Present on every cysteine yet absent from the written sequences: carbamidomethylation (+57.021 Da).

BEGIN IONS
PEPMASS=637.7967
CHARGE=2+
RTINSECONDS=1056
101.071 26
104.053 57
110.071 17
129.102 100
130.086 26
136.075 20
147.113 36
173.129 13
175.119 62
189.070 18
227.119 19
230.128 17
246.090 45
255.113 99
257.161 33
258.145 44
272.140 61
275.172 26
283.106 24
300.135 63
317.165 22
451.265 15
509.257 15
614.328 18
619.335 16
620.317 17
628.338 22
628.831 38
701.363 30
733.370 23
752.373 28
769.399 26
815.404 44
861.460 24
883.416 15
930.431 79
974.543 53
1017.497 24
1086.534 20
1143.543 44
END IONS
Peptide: MGGVDNSYYLR (99%)
Modifications: none | Elemental formula: C55H83N15O18S | Error: +2.1 ppm | Matched intensity: 31% | Source protein: Protein SQS1 (SQS1, P53866) | Observed mass: 1273.579 Da | Order not shown by the fragments: Y9-L10
Matched peaks: 104.053: immonium M, 136.075: immonium Y, 175.119: y1, 189.070: b2, 246.090: b3, 451.265: y3, 614.328: y4, 701.363: y5, 815.404: y6, 930.431: y7, 1143.543: y10

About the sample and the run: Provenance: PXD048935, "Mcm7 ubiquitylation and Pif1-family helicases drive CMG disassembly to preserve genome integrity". The biological material was derived from Saccharomyces cerevisiae. The study asks which proteins partner with the F-box protein Dia2 of the SCF-Dia2 ubiquitin ligase in budding yeast, and which partners depend on the Dia2 TPR domain. Protein A-tagged Dia2 or Dia2∆TPR was immunoprecipitated from S-phase cell extracts. Controls were TAP tag alone and TAP-tagged Sld5 of the CMG helicase. Experimental condition: strain: W303 background; material: cell extract immunoprecipitate; time: mid S-phase; extract: IgG immunoprecipitation, gel lane cut into 40 slices. Digested with trypsin. MS/MS acquired on Orbitrap Exploris 480.